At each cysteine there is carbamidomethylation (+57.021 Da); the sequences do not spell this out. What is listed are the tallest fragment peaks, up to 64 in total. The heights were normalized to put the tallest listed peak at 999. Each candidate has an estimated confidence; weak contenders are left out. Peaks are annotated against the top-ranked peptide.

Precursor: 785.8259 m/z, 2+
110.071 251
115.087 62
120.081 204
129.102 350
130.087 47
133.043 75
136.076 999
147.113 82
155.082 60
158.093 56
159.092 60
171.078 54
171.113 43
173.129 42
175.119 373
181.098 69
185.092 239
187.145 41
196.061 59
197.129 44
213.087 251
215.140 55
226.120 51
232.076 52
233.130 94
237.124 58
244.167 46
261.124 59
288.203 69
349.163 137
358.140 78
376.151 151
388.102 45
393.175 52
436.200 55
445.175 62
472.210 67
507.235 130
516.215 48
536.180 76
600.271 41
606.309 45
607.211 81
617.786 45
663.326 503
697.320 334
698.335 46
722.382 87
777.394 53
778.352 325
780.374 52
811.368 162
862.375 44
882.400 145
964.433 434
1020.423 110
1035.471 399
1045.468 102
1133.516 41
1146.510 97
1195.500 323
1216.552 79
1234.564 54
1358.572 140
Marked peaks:
175.119 → y1+
436.200 → y3+
507.235 → y4+
606.309 → y5+
663.326 → y6+
778.352 → y7+
964.433 → y8+
1035.471 → y9+
1195.500 → y10+
1358.572 → y11+
213.087 → b2+
376.151 → b3+
536.180 → b4+
158.093 → y1-NH3+
358.140 → b3-H2O+
185.092 → a2+
171.113 → internal-VA
232.076 → internal-CA
233.130 → internal-PY-CO
261.124 → internal-PY
133.043 → immonium C(cam)
136.076 → immonium Y
159.092 → immonium W
Peptide candidates:
1) DPYCAWDGVACTR	very strong
Calculated monoisotopic mass: 1569.6340 Da; Error: +2.0 ppm; Backbone bonds with an ion: 10 of 12; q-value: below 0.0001; Species: Homo sapiens; Residues whose order the peaks leave open: D1-P2, C11-T12

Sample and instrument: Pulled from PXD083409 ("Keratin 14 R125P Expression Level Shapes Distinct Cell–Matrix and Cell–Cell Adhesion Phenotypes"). Species sampled: Homo sapiens. Recorded for this sample: material: integrin adhesion complexes from keratinocytes; time: 72 h culture; extract: DTBP-crosslinked integrin adhesion complex isolation, in-gel trypsin digestion. Digestion of the proteins employed trypsin. Data were collected on Q Exactive HF.